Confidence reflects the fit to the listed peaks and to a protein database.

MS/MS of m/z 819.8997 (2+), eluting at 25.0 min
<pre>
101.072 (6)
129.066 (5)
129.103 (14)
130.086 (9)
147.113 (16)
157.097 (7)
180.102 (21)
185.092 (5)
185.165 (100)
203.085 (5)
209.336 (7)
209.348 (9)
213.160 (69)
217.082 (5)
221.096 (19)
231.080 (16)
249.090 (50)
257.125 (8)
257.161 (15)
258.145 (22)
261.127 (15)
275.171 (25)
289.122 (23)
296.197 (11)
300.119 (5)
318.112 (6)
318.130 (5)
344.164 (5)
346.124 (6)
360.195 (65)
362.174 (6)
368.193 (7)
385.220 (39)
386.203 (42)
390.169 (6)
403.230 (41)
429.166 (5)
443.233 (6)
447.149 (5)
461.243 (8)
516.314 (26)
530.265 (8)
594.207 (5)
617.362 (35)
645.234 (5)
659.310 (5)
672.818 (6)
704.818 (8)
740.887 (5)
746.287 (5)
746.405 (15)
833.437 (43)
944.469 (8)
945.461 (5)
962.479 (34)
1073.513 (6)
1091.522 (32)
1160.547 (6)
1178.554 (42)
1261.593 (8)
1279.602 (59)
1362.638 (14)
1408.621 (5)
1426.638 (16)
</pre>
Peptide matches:
- VIM[Oxidation]TSEESETIQQK (confidence 0.99)
Modifications: oxidation on M3 | Formula: C67H115N17O28S | Error: +1.8 ppm | Intensity explained: 88% | Cleavages seen: 12 of 13 | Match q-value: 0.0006 | Observed mass: 1637.785 Da
Explained peaks: 101.072 is imm. Q | 129.103 is y1-H2O | 130.086 is y1-NH3 | 147.113 is y1 | 185.165 is a2 | 213.160 is b2 | 217.082 is SE internal | 221.096 is M[Oxidation]T-CO internal | 231.080 is M[Oxidation]T-H2O internal | 249.090 is M[Oxidation]T internal | 257.125 is QQ internal | 257.161 is y2-H2O | 258.145 is y2-NH3 | 261.127 is IM[Oxidation] internal | 275.171 is y2 | 296.197 is b3-CH4SO | 300.119 is TSE-H2O internal | 318.130 is TSE internal | 344.164 is IM[Oxidation]T-H2O internal | 346.124 is SEE internal | 360.195 is b3 | 362.174 is IM[Oxidation]T internal | 385.220 is y3-H2O | 386.203 is y3-NH3 | 403.230 is y3 | 443.233 is b4-H2O | 461.243 is b4 | 516.314 is y4 | 530.265 is b5-H2O | 617.362 is y5 | 659.310 is b6-H2O | 704.818 is y12-H2O^2 | 746.405 is y6 | 833.437 is y7 | 944.469 is y8-H2O | 945.461 is y8-NH3 | 962.479 is y8 | 1073.513 is y9-H2O | 1091.522 is y9 | 1160.547 is y10-H2O | 1178.554 is y10 | 1261.593 is y11-H2O | 1279.602 is y11 | 1362.638 is y12-CH4SO | 1408.621 is y12-H2O | 1426.638 is y12

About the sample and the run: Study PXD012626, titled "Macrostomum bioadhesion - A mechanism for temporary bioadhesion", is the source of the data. Organism(s): Macrostomum lignano. Recorded for this sample: strain: DV1. Proteolytic enzyme: trypsin. Run on Q Exactive, fragmented with HCD.